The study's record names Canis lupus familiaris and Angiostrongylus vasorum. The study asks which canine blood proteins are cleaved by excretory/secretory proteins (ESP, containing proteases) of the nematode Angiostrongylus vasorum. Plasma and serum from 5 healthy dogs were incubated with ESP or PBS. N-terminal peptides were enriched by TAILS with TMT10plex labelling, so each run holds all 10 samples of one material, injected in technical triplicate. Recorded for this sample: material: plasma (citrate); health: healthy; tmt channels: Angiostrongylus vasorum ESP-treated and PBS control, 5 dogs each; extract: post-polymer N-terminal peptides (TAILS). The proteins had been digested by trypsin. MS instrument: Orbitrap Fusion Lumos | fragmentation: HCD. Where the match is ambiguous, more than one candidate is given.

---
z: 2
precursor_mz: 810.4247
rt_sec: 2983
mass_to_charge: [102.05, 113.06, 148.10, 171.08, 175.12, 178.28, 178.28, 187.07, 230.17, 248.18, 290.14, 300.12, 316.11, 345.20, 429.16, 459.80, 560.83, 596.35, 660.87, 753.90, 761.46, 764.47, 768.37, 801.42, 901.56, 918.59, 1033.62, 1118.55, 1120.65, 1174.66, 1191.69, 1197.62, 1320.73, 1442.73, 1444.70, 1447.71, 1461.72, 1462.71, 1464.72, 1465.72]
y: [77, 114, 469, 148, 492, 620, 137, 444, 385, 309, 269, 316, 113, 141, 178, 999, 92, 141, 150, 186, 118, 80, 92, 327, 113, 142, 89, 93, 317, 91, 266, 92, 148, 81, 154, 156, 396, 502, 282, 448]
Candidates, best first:
  (ac)-AGEEASDSK(tmt)VSLR	almost certain
Modified residues: acetylation on the N-terminus and a TMT 6/10/11-plex tag on K9; Elemental formula: C64[13C]4H115N18[15N]O26; Theoretical neutral mass: 1618.8365 Da; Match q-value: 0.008; Order not shown by the fragments: S8-L12
What each peak is: 102.05 is imm E, 171.08 is b2, 175.12 is y1, 187.07 is int(GE), 230.17 is intact tag, 300.12 is b3, 316.11 is int(GEE), 429.16 is b4, 459.80 is y6++, 560.83 is y8++, 596.35 is y9++, 660.87 is y10++, 753.90 is y12++, 801.42 is parent-H2O++, 901.56 is y6-NH3, 918.59 is y6, 1033.62 is y7, 1120.65 is y8, 1174.66 is y9-NH3, 1191.69 is y9, 1320.73 is y10